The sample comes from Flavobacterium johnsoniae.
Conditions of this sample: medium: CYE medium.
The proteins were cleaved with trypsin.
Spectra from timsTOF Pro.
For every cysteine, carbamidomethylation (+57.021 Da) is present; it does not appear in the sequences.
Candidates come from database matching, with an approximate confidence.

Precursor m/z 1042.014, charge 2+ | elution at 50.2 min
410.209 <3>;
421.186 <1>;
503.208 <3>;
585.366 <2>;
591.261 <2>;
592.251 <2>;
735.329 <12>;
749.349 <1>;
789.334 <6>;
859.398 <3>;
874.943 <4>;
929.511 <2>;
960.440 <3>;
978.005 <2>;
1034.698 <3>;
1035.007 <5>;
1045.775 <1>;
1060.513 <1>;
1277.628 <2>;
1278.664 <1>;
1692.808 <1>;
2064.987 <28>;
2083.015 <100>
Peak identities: 503.208 -> b4-NH3, 585.366 -> y5-H2O, 735.329 -> b6, 789.334 -> b7-NH3, 859.398 -> b8-H2O, 929.511 -> y7, 960.440 -> b16-NH3 2+, 1277.628 -> y10, 1692.808 -> y14, 2083.015 -> precursor
Possible identities:
1) QYVESQAAYNYYNTLKK | high
Modified residues: none; Molecular formula: C95H139N23O30; Theoretical neutral mass: 2082.0058 Da; Intensity explained: 71%; Backbone bonds with an ion: 4 of 16; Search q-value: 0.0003; From protein: Hypothetical lipoprotein (Fjoh_1436, A5FJZ6); Order not fixed by the main ion series: Q1-V3, E4-Q6, A8-N10, Y11-K17